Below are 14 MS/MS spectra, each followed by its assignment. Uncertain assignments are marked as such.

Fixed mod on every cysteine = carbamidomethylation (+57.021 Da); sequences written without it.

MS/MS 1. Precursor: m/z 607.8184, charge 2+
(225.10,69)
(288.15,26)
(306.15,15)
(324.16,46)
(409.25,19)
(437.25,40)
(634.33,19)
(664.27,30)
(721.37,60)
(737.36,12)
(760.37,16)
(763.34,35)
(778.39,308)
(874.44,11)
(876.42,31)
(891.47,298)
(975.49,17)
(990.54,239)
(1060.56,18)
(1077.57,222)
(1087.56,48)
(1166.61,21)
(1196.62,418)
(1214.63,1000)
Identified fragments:
mz,ion
225.10,b2
306.15,b3-H2O
324.16,b3
409.25,a4
437.25,b4
634.33,y5
721.37,y6
778.39,y7
874.44,y8-NH3
891.47,y8
990.54,y9
1077.57,y10
1214.63,parent
Best match: HSVIGSSCVIR
Confidence: 99%
Other candidates: none found
PTMs: only the fixed ones
Elemental formula: C50H87N17O16S
From protein: Translation initiation factor eIF2B subunit gamma (Eif2b3, B1AUN2)

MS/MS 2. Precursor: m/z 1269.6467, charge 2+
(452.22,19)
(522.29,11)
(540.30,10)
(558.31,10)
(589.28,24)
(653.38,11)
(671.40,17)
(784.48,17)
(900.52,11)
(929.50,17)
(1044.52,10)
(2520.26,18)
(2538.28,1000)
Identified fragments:
mz,ion
452.22,y3
540.30,b5-H2O
558.31,b5
589.28,y4
653.38,b6-H2O
671.40,b6
784.48,b7
929.50,y7
1044.52,y8
2538.28,parent
Best match: LTLTELIDFYGIDDNLLHYNR
Confidence: 90%
Other candidates: none found
PTMs: none
Elemental formula: C116H176N28O36
From protein: Swi5-dependent recombination DNA repair protein 1 homolog (Sfr1, Q8BP27)

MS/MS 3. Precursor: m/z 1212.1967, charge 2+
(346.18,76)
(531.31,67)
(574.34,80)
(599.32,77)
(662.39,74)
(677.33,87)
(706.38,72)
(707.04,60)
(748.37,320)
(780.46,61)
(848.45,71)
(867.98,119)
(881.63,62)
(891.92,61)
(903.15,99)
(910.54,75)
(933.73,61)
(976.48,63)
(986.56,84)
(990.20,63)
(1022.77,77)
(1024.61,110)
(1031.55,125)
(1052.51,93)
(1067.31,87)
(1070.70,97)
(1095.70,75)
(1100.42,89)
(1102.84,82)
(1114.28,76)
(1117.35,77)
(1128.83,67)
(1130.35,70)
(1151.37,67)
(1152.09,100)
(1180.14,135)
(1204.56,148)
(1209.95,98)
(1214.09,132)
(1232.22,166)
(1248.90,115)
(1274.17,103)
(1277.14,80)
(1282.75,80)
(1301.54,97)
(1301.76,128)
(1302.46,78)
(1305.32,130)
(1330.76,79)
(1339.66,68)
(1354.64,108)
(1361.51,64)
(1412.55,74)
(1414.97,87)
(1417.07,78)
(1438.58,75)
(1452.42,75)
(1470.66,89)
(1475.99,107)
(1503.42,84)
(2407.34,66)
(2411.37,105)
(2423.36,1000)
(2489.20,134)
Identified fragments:
mz,ion
677.33,y6
748.37,y7
910.54,b8
1031.55,y10
Best match: ILVQQTLNILQQLAVAM(ox)GANIR
Confidence: 60%
Other candidates: none of these (confidence 40%)

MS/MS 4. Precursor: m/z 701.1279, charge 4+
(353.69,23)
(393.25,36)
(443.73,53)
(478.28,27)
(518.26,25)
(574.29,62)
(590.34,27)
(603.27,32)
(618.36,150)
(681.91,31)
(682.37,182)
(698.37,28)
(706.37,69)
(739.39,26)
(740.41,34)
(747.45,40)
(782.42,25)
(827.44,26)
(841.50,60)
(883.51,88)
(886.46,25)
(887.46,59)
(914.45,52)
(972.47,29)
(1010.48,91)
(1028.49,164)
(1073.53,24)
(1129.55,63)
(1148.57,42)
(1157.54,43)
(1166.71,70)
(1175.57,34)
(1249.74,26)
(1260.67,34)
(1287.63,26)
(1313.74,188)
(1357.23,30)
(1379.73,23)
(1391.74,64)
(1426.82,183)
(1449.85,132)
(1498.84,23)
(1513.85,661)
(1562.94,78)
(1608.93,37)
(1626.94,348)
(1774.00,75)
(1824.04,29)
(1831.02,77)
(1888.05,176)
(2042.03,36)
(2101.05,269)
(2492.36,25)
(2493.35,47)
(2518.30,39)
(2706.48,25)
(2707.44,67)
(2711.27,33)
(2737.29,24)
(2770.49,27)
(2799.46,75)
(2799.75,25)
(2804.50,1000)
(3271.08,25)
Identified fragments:
mz,ion
393.25,y3
478.28,b5
618.36,y5
883.51,y7
886.46,a8
914.45,b8
1010.48,b10-H2O
1028.49,b10
1157.54,b11-H2O
1166.71,y10
1175.57,b11
1249.74,y11-CH4SO
1313.74,y11
1426.82,y12
1449.85,y13-CH4SO
1513.85,y13
1562.94,y14-CH4SO
1608.93,y14-H2O
1626.94,y14
1774.00,y15
1824.04,y17-CH4SO
1831.02,y16
1888.05,y17
2518.30,y22
Best match: VAIHGWSYGGFLSLM(ox)GLIHKPQVFK
Confidence: 99%
Other candidates: none found
PTMs: oxidation on M15
Elemental formula: C134H201N33O31S
From protein: Dipeptidyl peptidase 9 (Dpp9, Q8BVG4)

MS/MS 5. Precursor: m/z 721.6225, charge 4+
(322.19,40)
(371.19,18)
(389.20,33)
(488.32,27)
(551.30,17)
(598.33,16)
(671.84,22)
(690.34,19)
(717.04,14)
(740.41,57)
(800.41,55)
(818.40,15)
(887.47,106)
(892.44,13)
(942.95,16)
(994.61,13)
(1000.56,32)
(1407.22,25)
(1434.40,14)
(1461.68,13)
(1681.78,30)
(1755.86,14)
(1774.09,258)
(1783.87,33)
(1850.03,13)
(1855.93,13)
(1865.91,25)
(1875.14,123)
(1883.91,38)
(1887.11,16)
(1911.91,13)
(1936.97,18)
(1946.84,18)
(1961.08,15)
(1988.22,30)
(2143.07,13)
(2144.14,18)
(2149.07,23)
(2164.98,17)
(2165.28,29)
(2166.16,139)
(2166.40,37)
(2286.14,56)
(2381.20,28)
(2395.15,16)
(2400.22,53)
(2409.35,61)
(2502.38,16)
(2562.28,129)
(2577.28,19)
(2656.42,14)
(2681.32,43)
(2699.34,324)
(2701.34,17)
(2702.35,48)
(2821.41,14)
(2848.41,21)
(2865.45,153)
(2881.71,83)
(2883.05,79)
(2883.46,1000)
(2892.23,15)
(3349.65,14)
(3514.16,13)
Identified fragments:
mz,ion
322.19,b3
488.32,y4
551.30,y9 2+
598.33,b5
740.41,y6
800.41,y19 3+
887.47,y7
1000.56,y8
1855.93,a15
1865.91,b15-H2O
1883.91,b15
2149.07,y17
2286.14,y18
2381.20,y19-H2O
2562.28,y20
2681.32,y21-H2O
2699.34,y21
2883.46,parent
Best match: AIHYLHYIERYEGHTIFHDISLR
Confidence: 90%
Other candidates: none found
PTMs: none
Elemental formula: C134H195N37O35
From protein: Small ribosomal subunit protein uS5m (Mrps5, Q99N87)

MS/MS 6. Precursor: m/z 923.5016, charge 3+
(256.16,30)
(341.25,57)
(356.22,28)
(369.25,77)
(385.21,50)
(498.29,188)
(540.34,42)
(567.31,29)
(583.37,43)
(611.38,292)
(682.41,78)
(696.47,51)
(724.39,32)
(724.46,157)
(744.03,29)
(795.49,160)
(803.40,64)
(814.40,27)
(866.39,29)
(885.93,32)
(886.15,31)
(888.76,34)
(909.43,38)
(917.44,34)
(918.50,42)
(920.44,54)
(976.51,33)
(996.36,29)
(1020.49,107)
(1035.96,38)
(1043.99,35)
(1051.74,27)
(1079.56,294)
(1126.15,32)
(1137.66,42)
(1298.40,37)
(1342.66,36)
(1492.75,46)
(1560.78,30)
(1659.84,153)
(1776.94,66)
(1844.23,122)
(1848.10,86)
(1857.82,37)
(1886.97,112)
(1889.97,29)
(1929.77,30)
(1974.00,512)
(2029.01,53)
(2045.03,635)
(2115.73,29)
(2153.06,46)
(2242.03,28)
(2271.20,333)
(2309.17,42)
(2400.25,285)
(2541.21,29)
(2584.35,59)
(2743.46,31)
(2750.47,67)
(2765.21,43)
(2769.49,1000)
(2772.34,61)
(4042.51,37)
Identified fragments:
mz,ion
256.16,b3
341.25,a4
356.22,int LEL
369.25,b4
385.21,int AALE
498.29,b5
611.38,b6
696.47,a7
724.46,b7
795.49,b8
1079.56,y19 2+
1560.78,y13
1659.84,y14
1886.97,y16
1974.00,y17
2045.03,y18
2271.20,y20
2400.25,y21
2584.35,y23
Best match: LAALELLASNIVDAQNSRPIEDLFR
Confidence: 90%
Other candidates: none found
PTMs: none
Elemental formula: C122H202N34O39
From protein: Proline and serine-rich protein 1 (Proser1, Q5PRE5)

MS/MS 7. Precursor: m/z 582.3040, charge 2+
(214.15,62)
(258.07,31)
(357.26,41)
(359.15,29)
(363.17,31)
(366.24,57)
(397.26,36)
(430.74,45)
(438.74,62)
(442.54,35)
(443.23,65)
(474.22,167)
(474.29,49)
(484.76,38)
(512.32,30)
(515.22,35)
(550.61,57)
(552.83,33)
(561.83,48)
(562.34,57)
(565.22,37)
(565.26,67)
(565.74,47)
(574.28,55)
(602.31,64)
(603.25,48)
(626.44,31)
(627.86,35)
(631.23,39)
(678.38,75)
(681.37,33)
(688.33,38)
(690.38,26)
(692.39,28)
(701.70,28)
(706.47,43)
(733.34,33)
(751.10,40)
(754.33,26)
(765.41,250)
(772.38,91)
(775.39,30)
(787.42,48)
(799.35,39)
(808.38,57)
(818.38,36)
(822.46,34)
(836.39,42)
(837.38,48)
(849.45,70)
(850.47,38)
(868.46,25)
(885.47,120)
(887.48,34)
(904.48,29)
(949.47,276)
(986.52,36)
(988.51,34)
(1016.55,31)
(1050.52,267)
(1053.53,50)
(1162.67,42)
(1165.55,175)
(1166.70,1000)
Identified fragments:
mz,ion
359.15,y3-H2O
474.22,y4
602.31,y5
690.38,b6
772.38,y7-CH4SO
787.42,b7
818.38,y7-H2O
836.39,y7
885.47,y8-CH4SO
949.47,y8
986.52,y9-CH4SO
1050.52,y9
Best match: LTLSM(ox)KPDDK
Confidence: 99%
Other candidates: none found
PTMs: oxidation on M5
Elemental formula: C49H86N12O18S
From protein: Presequence protease, mitochondrial (Pitrm1, Q8K411)

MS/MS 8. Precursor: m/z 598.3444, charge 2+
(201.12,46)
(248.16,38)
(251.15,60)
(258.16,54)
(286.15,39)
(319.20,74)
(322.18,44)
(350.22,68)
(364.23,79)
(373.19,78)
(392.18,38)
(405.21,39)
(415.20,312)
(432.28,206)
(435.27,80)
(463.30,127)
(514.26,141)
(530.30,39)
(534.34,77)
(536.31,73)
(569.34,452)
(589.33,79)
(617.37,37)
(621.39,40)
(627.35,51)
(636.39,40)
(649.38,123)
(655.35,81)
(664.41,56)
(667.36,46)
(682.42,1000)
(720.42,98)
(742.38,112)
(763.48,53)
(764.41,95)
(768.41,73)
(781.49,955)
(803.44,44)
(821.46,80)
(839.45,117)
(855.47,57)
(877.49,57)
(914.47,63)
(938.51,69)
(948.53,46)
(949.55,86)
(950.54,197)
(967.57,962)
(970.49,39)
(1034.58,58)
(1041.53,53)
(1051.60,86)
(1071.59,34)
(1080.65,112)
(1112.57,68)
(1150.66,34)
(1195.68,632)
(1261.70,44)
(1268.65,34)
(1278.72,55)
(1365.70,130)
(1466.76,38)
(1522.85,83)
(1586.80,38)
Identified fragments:
mz,ion
201.12,a2
248.16,y2
251.15,int LH
258.16,int WV-CO
286.15,int WV
319.20,y3
322.18,int HLA
350.22,int VLH
364.23,int LHL
415.20,b3
432.28,y4
435.27,int LHLA
463.30,int VLHL
514.26,b4
569.34,y5
589.33,parent-H2O 2+
627.35,b5
664.41,y6-H2O
682.42,y6
763.48,y7-H2O
764.41,b6
781.49,y7
877.49,b7
948.53,b8
950.54,y8-NH3
967.57,y8
1080.65,y9
1195.68,parent
Best match: DLWVLHLATK
Confidence: 99%
Other candidates: none found
PTMs: none
Elemental formula: C57H90N14O14
From protein: Kelch domain-containing protein 4 (Klhdc4, Q921I2)

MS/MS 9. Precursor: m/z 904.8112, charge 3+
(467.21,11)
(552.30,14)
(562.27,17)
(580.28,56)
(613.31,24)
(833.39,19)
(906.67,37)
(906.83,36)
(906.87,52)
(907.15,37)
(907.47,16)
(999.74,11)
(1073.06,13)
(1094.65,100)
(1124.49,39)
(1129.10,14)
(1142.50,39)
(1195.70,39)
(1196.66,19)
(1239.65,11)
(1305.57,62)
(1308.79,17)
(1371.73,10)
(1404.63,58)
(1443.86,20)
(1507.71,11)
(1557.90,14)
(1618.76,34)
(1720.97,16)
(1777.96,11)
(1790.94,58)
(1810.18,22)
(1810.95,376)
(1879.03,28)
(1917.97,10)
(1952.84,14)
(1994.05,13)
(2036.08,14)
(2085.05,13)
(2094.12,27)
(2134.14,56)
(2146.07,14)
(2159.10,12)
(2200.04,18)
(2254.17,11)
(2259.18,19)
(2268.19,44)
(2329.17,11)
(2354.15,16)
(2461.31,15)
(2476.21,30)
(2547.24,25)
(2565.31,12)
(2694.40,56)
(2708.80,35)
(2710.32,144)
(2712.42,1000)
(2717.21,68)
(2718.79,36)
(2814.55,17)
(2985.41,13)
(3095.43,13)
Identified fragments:
mz,ion
467.21,b4
562.27,b5-H2O
580.28,b5
1094.65,y10
1124.49,b10-H2O
1142.50,b10
1195.70,y11
1305.57,b11
1308.79,y12
1404.63,b12
1618.76,b14
2036.08,y18
2354.15,b21
2461.31,y22
2712.42,parent
Best match: HNQSLPACSFYVITPSHSLTLLVK
Confidence: 90%
Other candidates: none found
PTMs: only the fixed ones
Elemental formula: C123H194N32O35S
From protein: Meiosis 1 arrest protein (M1ap, Q9Z0E1)

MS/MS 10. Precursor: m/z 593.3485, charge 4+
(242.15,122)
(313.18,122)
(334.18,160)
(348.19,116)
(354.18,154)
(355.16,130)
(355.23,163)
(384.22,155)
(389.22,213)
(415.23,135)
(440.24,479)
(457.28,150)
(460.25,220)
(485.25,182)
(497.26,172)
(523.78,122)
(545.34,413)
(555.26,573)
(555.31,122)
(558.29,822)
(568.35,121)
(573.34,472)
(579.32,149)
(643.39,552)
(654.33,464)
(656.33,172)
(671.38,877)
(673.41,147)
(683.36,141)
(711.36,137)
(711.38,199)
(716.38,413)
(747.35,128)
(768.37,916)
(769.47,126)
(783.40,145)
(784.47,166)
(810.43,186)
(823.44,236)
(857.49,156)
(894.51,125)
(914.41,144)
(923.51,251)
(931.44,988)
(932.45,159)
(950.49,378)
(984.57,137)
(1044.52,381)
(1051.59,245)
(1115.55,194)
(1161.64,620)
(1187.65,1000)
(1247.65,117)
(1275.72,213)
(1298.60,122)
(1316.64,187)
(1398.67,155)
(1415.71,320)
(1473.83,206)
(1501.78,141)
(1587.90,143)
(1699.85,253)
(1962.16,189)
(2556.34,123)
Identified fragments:
mz,ion
384.22,b7-NH3 2+
415.23,y4-NH3
523.78,y9-NH3 2+
558.29,b5
579.32,y5
671.38,b6
716.38,y6
784.47,b7
950.49,y8
984.57,b9
1473.83,y13
Best match: RSSINILLSLLPLPHHFGTVR
Confidence: 90%
Other candidates: none found
PTMs: none
Elemental formula: C109H180N32O27
From protein: Ral GTPase-activating protein subunit beta (Ralgapb, Q8BQZ4)

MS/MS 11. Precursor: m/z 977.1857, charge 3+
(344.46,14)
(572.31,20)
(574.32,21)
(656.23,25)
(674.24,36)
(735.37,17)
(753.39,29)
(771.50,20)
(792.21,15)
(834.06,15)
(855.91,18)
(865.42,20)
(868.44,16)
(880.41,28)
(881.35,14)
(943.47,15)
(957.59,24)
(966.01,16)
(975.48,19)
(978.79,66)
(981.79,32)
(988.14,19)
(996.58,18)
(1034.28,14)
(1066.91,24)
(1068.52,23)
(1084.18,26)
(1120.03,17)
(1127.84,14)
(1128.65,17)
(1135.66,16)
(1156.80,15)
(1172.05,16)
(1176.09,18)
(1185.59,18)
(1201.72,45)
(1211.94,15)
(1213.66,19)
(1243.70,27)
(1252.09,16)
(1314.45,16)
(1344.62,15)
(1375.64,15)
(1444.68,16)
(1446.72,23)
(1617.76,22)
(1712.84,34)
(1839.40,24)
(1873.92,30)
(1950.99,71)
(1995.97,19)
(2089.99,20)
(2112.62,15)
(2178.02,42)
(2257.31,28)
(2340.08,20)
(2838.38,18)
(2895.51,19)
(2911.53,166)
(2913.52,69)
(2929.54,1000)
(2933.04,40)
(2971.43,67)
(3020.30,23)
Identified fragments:
mz,ion
656.23,b5-H2O
674.24,b5
771.50,y7
855.91,b15-H2O 2+
957.59,y9
1128.65,y21 2+
1201.72,y11
1444.68,b12
2929.54,parent
Best match: QWEDDPPNVHIIGNLPFSVSTPLIIK
Confidence: 60%
Other candidates: none of these (confidence 40%)

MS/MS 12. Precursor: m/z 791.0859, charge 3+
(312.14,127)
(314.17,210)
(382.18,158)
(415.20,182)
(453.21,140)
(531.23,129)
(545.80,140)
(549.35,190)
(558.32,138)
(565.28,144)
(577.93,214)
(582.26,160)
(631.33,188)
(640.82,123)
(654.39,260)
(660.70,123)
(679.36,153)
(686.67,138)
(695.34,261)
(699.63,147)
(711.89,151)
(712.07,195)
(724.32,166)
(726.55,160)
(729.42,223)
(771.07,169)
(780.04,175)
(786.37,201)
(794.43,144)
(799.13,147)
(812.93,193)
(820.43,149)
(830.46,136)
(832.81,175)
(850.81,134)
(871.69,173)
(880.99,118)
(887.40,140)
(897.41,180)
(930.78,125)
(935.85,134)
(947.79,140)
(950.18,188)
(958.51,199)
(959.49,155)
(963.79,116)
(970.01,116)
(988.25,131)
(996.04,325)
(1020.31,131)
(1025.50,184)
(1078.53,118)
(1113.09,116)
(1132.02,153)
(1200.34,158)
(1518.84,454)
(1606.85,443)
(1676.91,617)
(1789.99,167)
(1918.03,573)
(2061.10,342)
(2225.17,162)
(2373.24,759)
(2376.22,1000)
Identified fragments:
mz,ion
382.18,b3
453.21,b4
582.26,b5
695.34,b6
959.49,b18-NH3 2+
1518.84,y13
1676.91,y15
1789.99,y16
2061.10,y19
Best match: FYAAEIASALGYLHSLNIVYR
Confidence: 90%
Other candidates: none found
PTMs: none
Elemental formula: C112H167N27O30
From protein: Serine/threonine-protein kinase Sgk1 (Sgk1, Q9WVC6)

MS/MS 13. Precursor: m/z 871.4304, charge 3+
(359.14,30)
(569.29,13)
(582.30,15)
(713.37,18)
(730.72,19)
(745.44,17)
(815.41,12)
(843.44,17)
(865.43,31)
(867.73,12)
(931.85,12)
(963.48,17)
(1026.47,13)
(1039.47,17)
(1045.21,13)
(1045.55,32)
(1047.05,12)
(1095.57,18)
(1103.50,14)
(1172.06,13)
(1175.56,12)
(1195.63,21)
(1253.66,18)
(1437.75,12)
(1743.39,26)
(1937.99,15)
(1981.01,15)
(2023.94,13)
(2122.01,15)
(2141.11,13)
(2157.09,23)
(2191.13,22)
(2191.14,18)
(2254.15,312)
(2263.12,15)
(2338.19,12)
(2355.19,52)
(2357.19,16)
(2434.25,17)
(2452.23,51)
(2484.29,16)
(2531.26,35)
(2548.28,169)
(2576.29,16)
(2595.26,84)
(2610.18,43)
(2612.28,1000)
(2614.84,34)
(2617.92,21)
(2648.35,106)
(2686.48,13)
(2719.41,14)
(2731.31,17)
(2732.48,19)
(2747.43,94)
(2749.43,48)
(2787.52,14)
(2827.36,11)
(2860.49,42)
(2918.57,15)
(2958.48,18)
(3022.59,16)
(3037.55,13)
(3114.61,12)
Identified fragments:
mz,ion
359.14,b3
745.44,y7
865.43,parent-H2O 3+
1195.63,y11
2023.94,b19
2157.09,y20
2254.15,y21
2338.19,y22-NH3
2355.19,y22
2434.25,y23-H2O
2452.23,y23
2612.28,parent
Best match: CPTPPM(ox)M(ox)TLISVGGQHQGVFGLPR
Confidence: 90%
Other candidates: none found
PTMs: oxidation on M6 and oxidation on M7
Elemental formula: C113H182N32O33S3
From protein: Palmitoyl-protein thioesterase 1 (Ppt1, O88531)

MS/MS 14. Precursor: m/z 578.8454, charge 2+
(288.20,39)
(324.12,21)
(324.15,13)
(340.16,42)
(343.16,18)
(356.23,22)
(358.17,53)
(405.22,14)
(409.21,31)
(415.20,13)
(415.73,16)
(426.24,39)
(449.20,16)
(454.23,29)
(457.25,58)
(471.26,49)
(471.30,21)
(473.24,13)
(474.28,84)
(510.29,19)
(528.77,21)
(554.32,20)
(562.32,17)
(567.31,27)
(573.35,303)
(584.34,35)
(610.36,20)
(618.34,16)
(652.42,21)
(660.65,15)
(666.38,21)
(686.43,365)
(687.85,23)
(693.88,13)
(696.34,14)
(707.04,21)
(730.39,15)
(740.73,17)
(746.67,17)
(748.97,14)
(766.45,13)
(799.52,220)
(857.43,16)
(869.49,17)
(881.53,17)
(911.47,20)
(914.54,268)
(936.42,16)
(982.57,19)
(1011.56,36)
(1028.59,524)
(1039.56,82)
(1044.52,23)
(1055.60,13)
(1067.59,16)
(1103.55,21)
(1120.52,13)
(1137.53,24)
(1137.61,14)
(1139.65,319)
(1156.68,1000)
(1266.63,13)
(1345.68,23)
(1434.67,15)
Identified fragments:
mz,ion
288.20,y2
340.16,b3-H2O
358.17,b3
454.23,b4-NH3
457.25,y3-NH3
471.26,b4
474.28,y3
567.31,b5-NH3
573.35,y4
584.34,b5
666.38,b6-NH3
686.43,y5
799.52,y6
869.49,b7
914.54,y7
982.57,b8
1011.56,y8-NH3
1028.59,y8
1156.68,parent
Best match: KNDLIVWIR
Confidence: 99%
Other candidates: none found
PTMs: none
Elemental formula: C54H89N15O13
From protein: DNA excision repair protein ERCC-6-like (Ercc6l, Q8BHK9)

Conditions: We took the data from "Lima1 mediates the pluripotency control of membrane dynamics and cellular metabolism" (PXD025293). Biological source: Mus musculus. The proteins had been digested by trypsin. Mass spectrometer: timsTOF Pro. Peaks come from MaxQuant's processed lists, in which most multiply charged fragments are given as 1+.